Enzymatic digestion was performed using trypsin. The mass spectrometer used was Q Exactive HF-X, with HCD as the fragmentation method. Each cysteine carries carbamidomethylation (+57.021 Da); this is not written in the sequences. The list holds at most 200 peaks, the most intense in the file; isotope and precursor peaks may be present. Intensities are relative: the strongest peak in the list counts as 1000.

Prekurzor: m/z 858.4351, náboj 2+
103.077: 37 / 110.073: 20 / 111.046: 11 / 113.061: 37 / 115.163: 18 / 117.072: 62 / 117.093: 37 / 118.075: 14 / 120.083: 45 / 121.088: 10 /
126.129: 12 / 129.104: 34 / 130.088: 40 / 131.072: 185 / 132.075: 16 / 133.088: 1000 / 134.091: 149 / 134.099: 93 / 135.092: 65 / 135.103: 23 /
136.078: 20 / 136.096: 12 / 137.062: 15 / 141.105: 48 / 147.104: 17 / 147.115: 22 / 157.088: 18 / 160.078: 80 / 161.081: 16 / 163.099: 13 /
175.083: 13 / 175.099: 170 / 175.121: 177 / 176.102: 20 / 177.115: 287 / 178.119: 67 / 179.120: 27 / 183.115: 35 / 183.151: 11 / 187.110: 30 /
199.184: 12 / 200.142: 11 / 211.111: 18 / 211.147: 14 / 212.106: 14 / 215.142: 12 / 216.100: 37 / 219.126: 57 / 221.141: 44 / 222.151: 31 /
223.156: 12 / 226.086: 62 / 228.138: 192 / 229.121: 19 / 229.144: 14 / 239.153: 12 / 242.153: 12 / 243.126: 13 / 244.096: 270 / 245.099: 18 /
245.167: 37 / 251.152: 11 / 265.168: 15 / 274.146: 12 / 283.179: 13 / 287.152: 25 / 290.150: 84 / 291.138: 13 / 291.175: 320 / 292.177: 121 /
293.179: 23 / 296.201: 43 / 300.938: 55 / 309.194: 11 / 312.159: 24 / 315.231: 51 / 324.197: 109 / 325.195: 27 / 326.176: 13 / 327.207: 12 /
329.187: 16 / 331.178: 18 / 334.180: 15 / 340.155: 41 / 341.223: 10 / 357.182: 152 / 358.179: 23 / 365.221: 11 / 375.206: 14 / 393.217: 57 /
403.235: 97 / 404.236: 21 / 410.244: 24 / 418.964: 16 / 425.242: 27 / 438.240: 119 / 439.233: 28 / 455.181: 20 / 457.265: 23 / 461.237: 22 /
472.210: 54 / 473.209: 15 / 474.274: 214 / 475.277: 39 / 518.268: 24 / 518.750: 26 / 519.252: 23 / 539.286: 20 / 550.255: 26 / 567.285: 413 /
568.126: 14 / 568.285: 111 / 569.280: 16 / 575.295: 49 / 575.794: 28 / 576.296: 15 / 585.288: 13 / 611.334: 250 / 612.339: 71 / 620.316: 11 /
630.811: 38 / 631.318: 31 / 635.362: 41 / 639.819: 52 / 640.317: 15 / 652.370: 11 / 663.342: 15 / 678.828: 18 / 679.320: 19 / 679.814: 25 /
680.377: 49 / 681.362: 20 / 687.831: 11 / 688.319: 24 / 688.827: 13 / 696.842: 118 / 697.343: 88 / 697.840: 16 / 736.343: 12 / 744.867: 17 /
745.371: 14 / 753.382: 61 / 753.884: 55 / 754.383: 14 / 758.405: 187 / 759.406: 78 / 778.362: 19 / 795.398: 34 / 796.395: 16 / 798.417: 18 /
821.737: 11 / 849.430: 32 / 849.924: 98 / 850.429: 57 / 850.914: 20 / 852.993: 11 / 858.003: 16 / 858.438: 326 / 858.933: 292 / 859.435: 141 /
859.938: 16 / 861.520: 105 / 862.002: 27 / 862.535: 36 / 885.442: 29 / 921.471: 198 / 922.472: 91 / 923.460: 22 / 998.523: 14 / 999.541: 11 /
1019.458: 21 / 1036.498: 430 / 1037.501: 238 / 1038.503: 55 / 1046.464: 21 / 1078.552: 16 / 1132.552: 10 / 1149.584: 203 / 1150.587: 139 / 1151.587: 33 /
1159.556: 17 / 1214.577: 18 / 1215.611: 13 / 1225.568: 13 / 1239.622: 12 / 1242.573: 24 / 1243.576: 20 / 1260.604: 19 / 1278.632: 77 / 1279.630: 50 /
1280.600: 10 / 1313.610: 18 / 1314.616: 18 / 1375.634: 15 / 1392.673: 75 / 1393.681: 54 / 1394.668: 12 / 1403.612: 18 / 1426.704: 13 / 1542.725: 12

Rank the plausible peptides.
[-17.0265]-QVINEIDYFHALDR - 99%

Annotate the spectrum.
immonium H at 110.073 | immonium F at 120.083 | immonium F M+1 at 121.088 | immonium Y at 136.078 | y1 at 175.121 | a2 at 183.115 | internal IN-CO at 200.142 | b2 at 211.111 | internal NE-CO at 216.100 | internal NE-H2O at 226.086 | internal IN at 228.138 | internal ID at 229.121 | internal IN M+1 at 229.144 | internal NE at 244.096 | internal NE M+1 at 245.099 | y2 at 290.150 | a3 at 296.201 | b3 at 324.197 | internal VIN at 327.207 | internal INE at 357.182 | y3 at 403.235 | y3 M+1 at 404.236 | a4 at 410.244 | b4 at 438.240 | y7++ at 461.237 | internal NEID at 472.210 | internal NEID M+1 at 473.209 | y4 at 474.274 | y4 M+1 at 475.277 | y8++ at 518.750 | y8++ M+1 at 519.252 | a5 at 539.286 | b5-NH3 at 550.255 | b5 at 567.285 | b5 M+1 at 568.285 | y9++ at 575.295 | y9++ M+1 at 575.794 | y9++ M+2 at 576.296 | y5 at 611.334 | y5 M+1 at 612.339 | y10-H2O++ at 630.811 | y10-H2O++ M+1 at 631.318 | y10++ at 639.819 | y10++ M+1 at 640.317 | b6-NH3 at 663.342 | b6 at 680.377 | y11-H2O++ at 687.831 | y11++ at 696.842 | y11++ M+1 at 697.343 | y11++ M+2 at 697.840 | y12-NH3++ at 744.867 | y12-NH3++ M+1 at 745.371 | y12++ at 753.382 | y12++ M+1 at 753.884 | y12++ M+2 at 754.383 | y6 at 758.405 | y6 M+1 at 759.406 | b7 at 795.398 | b7 M+1 at 796.395 | precursor-H2O++ at 849.430 | precursor-NH3++ at 849.924 | precursor-NH3++ M+1 at 850.429 | precursor++ at 858.438 | precursor++ M+1 at 858.933 | precursor++ M+2 at 859.435 | precursor++ M+3 at 859.938 | y7 at 921.471 | y7 M+1 at 922.472 | y8 at 1036.498 | y8 M+1 at 1037.501 | y8 M+2 at 1038.503 | y9-NH3 at 1132.552 | y9 at 1149.584 | y9 M+1 at 1150.587 | y9 M+2 at 1151.587 | b10-NH3 at 1225.568 | y10 at 1278.632 | y10 M+1 at 1279.630 | y11-NH3 at 1375.634 | y11 at 1392.673 | y11 M+1 at 1393.681

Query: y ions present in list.
y1, y2, y3, y4, y5, y6, y7, y8, y9, y10, y11 and y12.

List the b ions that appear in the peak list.
b2, b3, b4, b5, b6 and b7.

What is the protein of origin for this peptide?
Pyridoxal phosphate homeostasis protein (MX635_06430, A0AAW8RD38, Carnobacterium divergens), residues 88 to 101; the same sequence is also encoded elsewhere (other genes: 1).

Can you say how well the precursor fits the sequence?
Error +14.1 ppm vs. calculated m/z 858.4230.